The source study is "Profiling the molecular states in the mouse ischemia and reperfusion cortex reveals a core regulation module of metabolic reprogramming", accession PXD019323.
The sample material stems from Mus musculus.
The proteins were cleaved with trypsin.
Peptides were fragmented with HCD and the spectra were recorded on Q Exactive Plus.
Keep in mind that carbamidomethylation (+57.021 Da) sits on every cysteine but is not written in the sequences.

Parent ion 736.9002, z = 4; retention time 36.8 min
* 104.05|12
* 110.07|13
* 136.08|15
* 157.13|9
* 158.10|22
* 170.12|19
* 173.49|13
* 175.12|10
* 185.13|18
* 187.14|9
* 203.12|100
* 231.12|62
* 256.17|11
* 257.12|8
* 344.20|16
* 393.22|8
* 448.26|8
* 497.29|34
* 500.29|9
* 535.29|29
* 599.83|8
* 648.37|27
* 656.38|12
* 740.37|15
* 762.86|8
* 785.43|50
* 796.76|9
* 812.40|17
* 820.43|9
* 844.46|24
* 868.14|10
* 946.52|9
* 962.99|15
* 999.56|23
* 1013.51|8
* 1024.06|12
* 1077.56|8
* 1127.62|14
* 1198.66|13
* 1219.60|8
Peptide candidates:
  MVLAAAGGVEHQQLLDLAQK(hib)HLSSVSR 90%
Calculated monoisotopic mass: 2943.5600 Da
Share of listed intensity explained: 67%
Protein: Cytochrome b-c1 complex subunit 1, mitochondrial (Uqcrc1, Q9CZ13)
Position in protein: 229-255
Protein's organism: Mus musculus
Observed mass: 2943.572 Da
Order taken from the database: M1-V2, G7-D16, S24-S26
Fragment ions:
* 104.05 = imm(M)
* 110.07 = imm(H)
* 157.13 = internal LA-CO
* 175.12 = y1
* 185.13 = internal LA
* 203.12 = a2
* 231.12 = b2
* 256.17 = internal LAA
* 257.12 = internal QQ
* 344.20 = b3
* 393.22 = y7++
* 448.26 = y4
* 500.29 = y8++
* 535.29 = y5
* 599.83 = y10++
* 648.37 = y6
* 656.38 = y11++
* 785.43 = y7
* 796.76 = y21+++
* 820.43 = y22+++
* 946.52 = y16-NH3++
* 999.56 = y8
* 1127.62 = y9
* 1198.66 = y10